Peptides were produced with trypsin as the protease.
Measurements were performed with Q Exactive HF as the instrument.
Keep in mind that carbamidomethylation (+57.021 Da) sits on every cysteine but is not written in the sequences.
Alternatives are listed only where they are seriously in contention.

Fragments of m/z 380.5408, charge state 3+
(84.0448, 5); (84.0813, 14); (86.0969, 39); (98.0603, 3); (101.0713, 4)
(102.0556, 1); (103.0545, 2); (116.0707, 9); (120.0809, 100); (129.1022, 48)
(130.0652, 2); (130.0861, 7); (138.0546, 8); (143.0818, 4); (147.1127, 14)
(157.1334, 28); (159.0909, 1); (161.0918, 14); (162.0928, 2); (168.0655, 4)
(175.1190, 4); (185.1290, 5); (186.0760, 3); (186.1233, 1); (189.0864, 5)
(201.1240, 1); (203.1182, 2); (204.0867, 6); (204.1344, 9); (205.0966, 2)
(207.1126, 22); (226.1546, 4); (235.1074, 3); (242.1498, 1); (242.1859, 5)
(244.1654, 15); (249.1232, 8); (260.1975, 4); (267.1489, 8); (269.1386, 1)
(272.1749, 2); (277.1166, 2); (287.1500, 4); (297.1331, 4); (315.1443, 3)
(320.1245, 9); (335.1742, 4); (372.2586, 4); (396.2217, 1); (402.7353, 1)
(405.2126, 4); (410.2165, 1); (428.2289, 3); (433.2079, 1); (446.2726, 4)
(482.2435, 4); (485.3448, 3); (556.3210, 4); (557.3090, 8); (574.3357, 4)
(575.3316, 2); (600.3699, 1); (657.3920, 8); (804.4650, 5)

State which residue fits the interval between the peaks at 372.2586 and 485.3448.
The residue mass of leucine or isoleucine (L/I) is 113.0841, which matches the gap of 113.0862.

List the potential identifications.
{"TSFFGDLKPK": "99%"}

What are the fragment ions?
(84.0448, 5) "n/a"; (84.0813, 14) "K-NH3 immonium"; (86.0969, 39) "L/I immonium"; (98.0603, 3) "n/a"; (101.0713, 4) "n/a"
(102.0556, 1) "n/a"; (103.0545, 2) "n/a"; (116.0707, 9) "n/a"; (120.0809, 100) "F immonium"; (129.1022, 48) "y1-H2O"
(130.0652, 2) "n/a"; (130.0861, 7) "y1-NH3"; (138.0546, 8) "n/a"; (143.0818, 4) "n/a"; (147.1127, 14) "y1"
(157.1334, 28) "n/a"; (159.0909, 1) "n/a"; (161.0918, 14) "a2"; (162.0928, 2) "n/a"; (168.0655, 4) "n/a"
(175.1190, 4) "n/a"; (185.1290, 5) "n/a"; (186.0760, 3) "n/a"; (186.1233, 1) "n/a"; (189.0864, 5) "b2"
(201.1240, 1) "n/a"; (203.1182, 2) "n/a"; (204.0867, 6) "n/a"; (204.1344, 9) "n/a"; (205.0966, 2) "int FG"
(207.1126, 22) "int SF-CO"; (226.1546, 4) "y2-H2O"; (235.1074, 3) "int SF"; (242.1498, 1) "n/a"; (242.1859, 5) "int LK"
(244.1654, 15) "y2"; (249.1232, 8) "n/a"; (260.1975, 4) "n/a"; (267.1489, 8) "n/a"; (269.1386, 1) "n/a"
(272.1749, 2) "n/a"; (277.1166, 2) "n/a"; (287.1500, 4) "n/a"; (297.1331, 4) "n/a"; (315.1443, 3) "n/a"
(320.1245, 9) "int FGD"; (335.1742, 4) "n/a"; (372.2586, 4) "y3"; (396.2217, 1) "n/a"; (402.7353, 1) "y7 2+"
(405.2126, 4) "n/a"; (410.2165, 1) "n/a"; (428.2289, 3) "n/a"; (433.2079, 1) "int FGDL"; (446.2726, 4) "n/a"
(482.2435, 4) "n/a"; (485.3448, 3) "y4"; (556.3210, 4) "n/a"; (557.3090, 8) "n/a"; (574.3357, 4) "n/a"
(575.3316, 2) "n/a"; (600.3699, 1) "y5"; (657.3920, 8) "y6"; (804.4650, 5) "y7"

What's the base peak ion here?
The peak at m/z 120.0809 belongs to F immonium, i.e. the immonium ion of phenylalanine.

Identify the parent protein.
VWFC domain-containing protein (DPMN_064741, A0A9D4CCS6), residues 161 to 170.

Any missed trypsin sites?
None were missed.